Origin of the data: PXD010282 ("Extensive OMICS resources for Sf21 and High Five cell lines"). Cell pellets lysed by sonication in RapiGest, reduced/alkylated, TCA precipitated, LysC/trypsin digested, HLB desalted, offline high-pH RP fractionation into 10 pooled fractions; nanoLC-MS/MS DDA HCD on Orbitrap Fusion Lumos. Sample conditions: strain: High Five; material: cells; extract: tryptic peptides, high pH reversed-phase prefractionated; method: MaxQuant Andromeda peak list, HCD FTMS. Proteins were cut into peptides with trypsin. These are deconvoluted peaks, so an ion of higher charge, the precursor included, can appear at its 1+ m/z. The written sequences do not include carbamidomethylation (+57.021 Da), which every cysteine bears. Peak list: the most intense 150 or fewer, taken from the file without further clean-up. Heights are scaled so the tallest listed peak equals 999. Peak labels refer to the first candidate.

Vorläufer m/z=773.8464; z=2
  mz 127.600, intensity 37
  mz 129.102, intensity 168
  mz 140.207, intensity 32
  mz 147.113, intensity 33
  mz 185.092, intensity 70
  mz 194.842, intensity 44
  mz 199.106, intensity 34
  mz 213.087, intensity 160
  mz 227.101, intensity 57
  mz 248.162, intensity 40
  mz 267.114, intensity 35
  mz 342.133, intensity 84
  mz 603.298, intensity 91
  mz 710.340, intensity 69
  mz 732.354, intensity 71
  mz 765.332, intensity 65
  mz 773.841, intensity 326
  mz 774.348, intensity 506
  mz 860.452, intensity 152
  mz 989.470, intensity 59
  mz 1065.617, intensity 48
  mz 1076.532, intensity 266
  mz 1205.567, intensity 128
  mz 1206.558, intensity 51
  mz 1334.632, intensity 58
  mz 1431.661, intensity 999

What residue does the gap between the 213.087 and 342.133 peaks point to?
The gap equals 129.046 and corresponds to glutamate (E), which has a residue mass of 129.043.

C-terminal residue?
K, lysine.

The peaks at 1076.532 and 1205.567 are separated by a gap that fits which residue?
The match is glutamate (E): gap 129.035, residue mass 129.043.

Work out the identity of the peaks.
147.113 y1, 603.298 y5, 732.354 y6, 860.452 y7, 989.470 y8, 1076.532 y9, 1205.567 y10, 1334.632 y11, 1431.661 y12, 213.087 b2, 342.133 b3, 129.102 y1-18, 185.092 a2, 765.332 p-17^2

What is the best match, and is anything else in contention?
1. DPEESEKEEQQAK, 0.99

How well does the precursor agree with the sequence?
Calculated m/z 773.8470 implies an error of -0.8 ppm.